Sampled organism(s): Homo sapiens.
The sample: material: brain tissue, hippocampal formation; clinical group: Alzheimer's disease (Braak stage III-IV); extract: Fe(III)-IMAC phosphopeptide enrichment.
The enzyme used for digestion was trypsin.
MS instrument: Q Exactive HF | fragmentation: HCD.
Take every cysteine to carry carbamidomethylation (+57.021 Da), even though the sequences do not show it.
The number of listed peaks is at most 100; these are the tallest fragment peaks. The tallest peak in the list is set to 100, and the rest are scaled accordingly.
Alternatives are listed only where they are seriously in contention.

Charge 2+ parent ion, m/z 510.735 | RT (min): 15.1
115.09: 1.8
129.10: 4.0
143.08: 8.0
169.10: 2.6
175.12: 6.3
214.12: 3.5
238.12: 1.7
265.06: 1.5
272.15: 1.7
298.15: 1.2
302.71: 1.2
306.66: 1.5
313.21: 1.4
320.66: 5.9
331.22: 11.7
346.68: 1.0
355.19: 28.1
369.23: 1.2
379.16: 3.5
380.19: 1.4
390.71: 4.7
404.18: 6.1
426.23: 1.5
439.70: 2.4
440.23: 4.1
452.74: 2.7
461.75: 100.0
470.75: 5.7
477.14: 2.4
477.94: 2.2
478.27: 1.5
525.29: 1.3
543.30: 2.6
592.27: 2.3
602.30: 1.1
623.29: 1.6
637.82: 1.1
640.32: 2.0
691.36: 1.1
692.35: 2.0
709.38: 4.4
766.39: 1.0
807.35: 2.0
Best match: AAAPS(+79.97)PDRR
Posterior probability: 0.99
Lower-ranked matches: none in contention
Mods: phosphorylation on S5
Formula: C38H66N15O16P
Backbone bonds with an ion: 5 of 8
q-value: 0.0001
Protein's organism: Homo sapiens
Observed mass: 1019.455 Da
Residues the ladder does not order: P4-S5, P6-D7
Explained peaks: a2 (115.09), b2 (143.08), int. AP (169.10), y1 (175.12), b3 (214.12), int. PS(+79.97) (265.06), y4^2+ (272.15), y5-H3PO4^2+ (306.66), y2-H2O (313.21), y2 (331.22), y6-H3PO4^2+ (355.19), b5-H3PO4 (380.19), y7-H3PO4^2+ (390.71), y6^2+ (404.18), y8-H3PO4^2+ (426.23), y7^2+ (439.70), precursor-H3PO4^2+ (461.75), int. PS(+79.97)PD (477.14), y4-H2O (525.29), y4 (543.30), b7-H3PO4 (592.27), y6-H3PO4 (709.38), y6 (807.35)